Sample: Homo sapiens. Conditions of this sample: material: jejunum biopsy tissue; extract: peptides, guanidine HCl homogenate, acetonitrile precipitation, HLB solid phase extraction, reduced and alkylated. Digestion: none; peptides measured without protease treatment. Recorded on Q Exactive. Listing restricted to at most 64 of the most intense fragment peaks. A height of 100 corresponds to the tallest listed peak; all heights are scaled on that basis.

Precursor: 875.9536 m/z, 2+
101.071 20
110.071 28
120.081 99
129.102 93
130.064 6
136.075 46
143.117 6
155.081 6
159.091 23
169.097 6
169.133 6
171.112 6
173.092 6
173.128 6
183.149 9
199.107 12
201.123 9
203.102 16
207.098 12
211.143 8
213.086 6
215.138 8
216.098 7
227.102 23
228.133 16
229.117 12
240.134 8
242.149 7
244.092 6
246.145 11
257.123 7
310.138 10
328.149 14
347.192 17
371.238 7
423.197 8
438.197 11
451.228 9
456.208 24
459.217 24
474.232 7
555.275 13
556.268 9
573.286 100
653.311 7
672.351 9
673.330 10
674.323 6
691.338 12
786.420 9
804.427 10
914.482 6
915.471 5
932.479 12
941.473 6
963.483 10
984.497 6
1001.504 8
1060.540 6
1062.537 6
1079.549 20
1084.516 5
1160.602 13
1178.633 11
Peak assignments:
ion	m/z
y2	246.145
y3	347.192
y5	573.286
y6	672.351
b2	173.092
b7	691.338
b8	804.427
b9	932.479
b10	1079.549
y2-H2O	228.133
y2-NH3	229.117
y5-H2O	555.275
b2-H2O	155.081
b5-H2O	474.232
b7-H2O	673.330
b8-H2O	786.420
b9-H2O	914.482
b11-H2O	1160.602
int. PE-CO	199.107
int. PE	227.102
int. LQ	242.149
int. PET-H2O	310.138
int. PET	328.149
int. PETQ	456.208
Imm-Q	101.071
Imm-F	120.081
Likeliest peptide: TATFAQALQFVPETQV
Certainty: 99%
Precursor error: -0.6 ppm | From protein: Cytochrome b-c1 complex subunit 1, mitochondrial (UQCRC1, P31930) | Species: Homo sapiens | Precursor neutral mass: 1749.893 Da | Residues the ladder does not order: T1-A2, T3-A7, P12-E13, Q15-V16